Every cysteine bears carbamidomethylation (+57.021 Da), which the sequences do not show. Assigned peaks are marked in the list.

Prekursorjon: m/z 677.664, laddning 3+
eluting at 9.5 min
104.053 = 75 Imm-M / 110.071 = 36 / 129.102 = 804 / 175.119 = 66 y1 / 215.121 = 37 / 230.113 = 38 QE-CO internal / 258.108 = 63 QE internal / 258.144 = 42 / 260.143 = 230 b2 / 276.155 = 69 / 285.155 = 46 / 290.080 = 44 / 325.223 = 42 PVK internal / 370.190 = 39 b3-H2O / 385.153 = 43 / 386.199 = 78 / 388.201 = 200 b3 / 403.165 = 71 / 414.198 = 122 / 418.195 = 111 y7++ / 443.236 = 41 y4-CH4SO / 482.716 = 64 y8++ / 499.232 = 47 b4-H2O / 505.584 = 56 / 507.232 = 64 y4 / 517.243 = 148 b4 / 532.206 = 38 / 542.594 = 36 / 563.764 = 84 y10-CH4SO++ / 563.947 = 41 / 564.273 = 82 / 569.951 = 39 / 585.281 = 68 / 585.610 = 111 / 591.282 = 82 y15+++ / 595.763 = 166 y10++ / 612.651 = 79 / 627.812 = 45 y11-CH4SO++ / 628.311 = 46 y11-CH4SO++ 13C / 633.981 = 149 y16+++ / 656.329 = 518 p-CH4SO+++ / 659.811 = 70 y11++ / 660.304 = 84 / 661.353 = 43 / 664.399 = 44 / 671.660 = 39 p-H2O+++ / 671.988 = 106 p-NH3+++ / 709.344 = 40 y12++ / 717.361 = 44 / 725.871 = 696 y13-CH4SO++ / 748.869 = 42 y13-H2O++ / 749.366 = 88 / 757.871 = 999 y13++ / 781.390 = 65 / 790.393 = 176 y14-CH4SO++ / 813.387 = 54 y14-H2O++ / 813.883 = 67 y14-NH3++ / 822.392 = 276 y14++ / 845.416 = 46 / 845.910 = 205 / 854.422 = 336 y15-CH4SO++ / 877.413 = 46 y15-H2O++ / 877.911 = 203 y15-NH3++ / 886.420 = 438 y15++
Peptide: MKQEPVKPEEGRDM[Oxidation]ANR (confidence 99%)
Modifications: oxidation on M14
Calculated mass: 2029.9673 Da
Matched intensity: 70%
Backbone bonds with an ion: 11 of 16
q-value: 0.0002
Protein match: Transforming protein RhoA (RHOA, P61586)
Protein positions: 134-150
Neutral mass: 2029.970 Da
Stretches of unproven order: P8-E9, G11-D13, M14-N16

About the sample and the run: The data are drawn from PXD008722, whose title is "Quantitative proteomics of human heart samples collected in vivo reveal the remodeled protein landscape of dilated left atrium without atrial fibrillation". The analysed material came from Homo sapiens. The sample: material: right atrium biopsy; clinical group: mitral valve regurgitation; fraction: 1. Proteins were digested with trypsin. Spectra were acquired by HCD fragmentation; the instrument was Q Exactive.